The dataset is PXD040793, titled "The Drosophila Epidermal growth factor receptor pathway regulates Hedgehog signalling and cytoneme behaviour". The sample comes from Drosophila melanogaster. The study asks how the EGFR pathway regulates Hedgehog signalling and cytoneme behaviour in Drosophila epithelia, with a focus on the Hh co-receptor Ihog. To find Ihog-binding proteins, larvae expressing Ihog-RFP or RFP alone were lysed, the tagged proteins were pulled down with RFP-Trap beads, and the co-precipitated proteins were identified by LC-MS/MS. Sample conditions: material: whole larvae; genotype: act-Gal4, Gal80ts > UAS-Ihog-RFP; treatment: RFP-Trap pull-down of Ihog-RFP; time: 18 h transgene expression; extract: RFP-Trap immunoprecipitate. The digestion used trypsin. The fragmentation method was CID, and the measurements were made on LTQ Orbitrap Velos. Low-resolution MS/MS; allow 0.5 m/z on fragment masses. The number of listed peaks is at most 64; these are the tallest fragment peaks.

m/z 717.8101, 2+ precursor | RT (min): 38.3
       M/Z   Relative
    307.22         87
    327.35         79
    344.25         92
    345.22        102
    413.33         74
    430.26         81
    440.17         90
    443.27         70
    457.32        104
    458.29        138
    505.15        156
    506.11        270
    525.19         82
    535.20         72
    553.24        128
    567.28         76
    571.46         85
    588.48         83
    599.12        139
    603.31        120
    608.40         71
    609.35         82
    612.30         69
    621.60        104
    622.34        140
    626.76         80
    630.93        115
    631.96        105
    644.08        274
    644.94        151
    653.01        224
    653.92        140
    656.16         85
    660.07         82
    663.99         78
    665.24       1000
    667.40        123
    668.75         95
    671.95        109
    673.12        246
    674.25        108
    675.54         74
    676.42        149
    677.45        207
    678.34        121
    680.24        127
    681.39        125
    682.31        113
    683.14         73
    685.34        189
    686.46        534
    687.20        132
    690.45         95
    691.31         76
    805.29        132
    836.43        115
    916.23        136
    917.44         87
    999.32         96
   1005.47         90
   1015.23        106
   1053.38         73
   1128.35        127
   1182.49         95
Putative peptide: HDEHGFIYEC(+57.02)K
Match probability: 0.90
Modifications: carbamidomethylation on C10; Calculated monoisotopic mass: 1433.6034 Da; Mass error: +1.6 ppm; Explained intensity: 11%; Backbone bonds with an ion: 7 of 10; From protein: LD40944p (anon-WO0140519.201, Q7K4G8); Measured neutral mass: 1433.606 Da; Order taken from the database: H1-D2, F6-I7, C10-K11
Peaks accounted for: y2 (307.22), y6(2+) (430.26), y4 (599.12), b7 (836.43), y7 (916.23), b8 (999.32), y8 (1053.38), b9 (1128.35), y9 (1182.49)